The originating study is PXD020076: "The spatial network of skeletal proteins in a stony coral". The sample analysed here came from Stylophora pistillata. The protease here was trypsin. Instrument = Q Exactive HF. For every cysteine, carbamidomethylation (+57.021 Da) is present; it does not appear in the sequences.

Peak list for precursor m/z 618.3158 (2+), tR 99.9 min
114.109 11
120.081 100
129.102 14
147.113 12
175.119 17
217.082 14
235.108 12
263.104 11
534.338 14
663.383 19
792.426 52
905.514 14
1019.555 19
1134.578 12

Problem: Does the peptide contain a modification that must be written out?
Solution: Negative.

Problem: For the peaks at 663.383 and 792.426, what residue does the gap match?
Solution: Gap: 129.043 | Match: glutamate (E) | Residue mass: 129.043

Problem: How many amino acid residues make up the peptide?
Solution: Residues: 10.

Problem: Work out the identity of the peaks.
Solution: 175.119 y1, 534.338 y4, 663.383 y5, 792.426 y6, 905.514 y7, 1019.555 y8, 1134.578 y9, 217.082 b2, 120.081 immonium F

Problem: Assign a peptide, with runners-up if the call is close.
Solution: TDNLEEFIVR (confidence 99%)

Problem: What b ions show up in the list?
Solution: b2.

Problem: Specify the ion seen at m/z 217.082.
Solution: You are looking at b2 at m/z 217.082, which corresponds to the first 2 residues (TD), charge 1+.

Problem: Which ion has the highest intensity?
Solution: m/z 120.081 is due to immonium F, that is, the immonium ion of phenylalanine.